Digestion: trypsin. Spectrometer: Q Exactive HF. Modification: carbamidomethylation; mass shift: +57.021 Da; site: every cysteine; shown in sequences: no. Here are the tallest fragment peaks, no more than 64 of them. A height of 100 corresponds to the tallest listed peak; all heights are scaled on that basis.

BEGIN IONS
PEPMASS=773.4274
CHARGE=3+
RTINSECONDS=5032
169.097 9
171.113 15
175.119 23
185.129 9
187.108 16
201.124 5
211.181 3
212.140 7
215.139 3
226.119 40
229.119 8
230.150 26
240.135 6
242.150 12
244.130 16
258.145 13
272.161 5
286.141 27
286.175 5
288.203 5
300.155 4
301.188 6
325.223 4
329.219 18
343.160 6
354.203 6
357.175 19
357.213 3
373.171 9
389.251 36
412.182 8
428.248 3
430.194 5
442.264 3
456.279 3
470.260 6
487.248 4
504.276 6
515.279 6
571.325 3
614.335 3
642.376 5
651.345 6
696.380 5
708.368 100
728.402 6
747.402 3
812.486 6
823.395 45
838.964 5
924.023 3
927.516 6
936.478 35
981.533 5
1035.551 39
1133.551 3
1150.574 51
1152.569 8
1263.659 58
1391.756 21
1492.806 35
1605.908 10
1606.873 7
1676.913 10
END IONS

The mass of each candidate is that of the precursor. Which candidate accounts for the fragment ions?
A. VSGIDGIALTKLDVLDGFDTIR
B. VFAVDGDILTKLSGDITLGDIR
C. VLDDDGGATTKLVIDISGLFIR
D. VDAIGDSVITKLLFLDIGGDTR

A, VSGIDGIALTKLDVLDGFDTIR. How many b and y ions does each candidate match? 22 for A, 2 for B, 2 for C and 2 for D.

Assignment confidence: 99%
Fragment annotation:
ion	m/z
b2-H2O	169.10
internal GI	171.11
y1	175.12
internal IA	185.13
b2	187.11
internal ID-CO	201.12
internal TK-H2O	212.14
internal LT	215.14
b3-H2O	226.12
internal ID	229.12
internal TK	230.15
internal SGI-H2O	240.14
internal GIA	242.15
b3	244.13
internal SGI	258.15
internal GID	286.14
internal ALT	286.18
y2	288.20
a4	329.22
internal GIDG	343.16
internal DGIA	357.18
b4	357.21
internal SGID	373.17
y3	389.25
internal KLDV	456.28
y4-NH3	487.25
y4	504.28
y5	651.35
y12++	696.38
y6	708.37
y7	823.40
y15++	838.96
y17++	924.02
b10	927.52
y8	936.48
y18++	981.53
y9	1035.55
y10-NH3	1133.55
y10	1150.57
y11	1263.66
y12	1391.76
y13	1492.81
y15	1676.91